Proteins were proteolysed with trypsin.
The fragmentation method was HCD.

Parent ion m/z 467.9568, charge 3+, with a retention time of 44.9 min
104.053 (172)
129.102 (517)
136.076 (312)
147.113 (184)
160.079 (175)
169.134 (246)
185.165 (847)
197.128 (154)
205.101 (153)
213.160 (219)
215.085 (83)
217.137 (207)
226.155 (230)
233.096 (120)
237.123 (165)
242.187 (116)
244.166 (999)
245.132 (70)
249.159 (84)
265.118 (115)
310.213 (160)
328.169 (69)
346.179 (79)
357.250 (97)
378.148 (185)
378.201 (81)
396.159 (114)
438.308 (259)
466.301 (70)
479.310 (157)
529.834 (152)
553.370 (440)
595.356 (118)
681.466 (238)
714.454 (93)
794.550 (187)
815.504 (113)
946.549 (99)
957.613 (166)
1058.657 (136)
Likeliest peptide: VLMTYLKPVLPK
ID confidence: secure, 99%
Competing matches: none in contention
Modifications: none | Elemental formula: C68H116N14O15S | Monoisotopic mass: 1400.8465 Da | Mass error: +1.5 ppm | Cleavages seen: 10 of 11 | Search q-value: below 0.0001 | Precursor neutral mass: 1400.849 Da | Order taken from the database: V1-L2
Fragment matches: 104.053 imm. M, 129.102 y1-H2O, 136.076 imm. Y, 147.113 y1, 169.134 internal PV-CO, 185.165 a2, 197.128 internal PV, 205.101 internal MT-CO, 213.160 b2, 215.085 internal MT-H2O, 217.137 internal LM-CO, 226.155 y2-H2O, 233.096 internal MT, 237.123 internal TY-CO, 242.187 internal LK, 244.166 y2, 245.132 internal LM, 265.118 internal TY, 310.213 internal PVL, 328.169 internal LMT-H2O, 346.179 internal LMT, 357.250 y3, 378.148 internal MTY-H2O, 378.201 internal TYL, 396.159 internal MTY, 438.308 y4-H2O, 479.310 y8^2, 529.834 y9^2, 553.370 y5, 595.356 y10^2, 681.466 y6, 794.550 y7, 946.549 b8, 957.613 y8, 1058.657 y9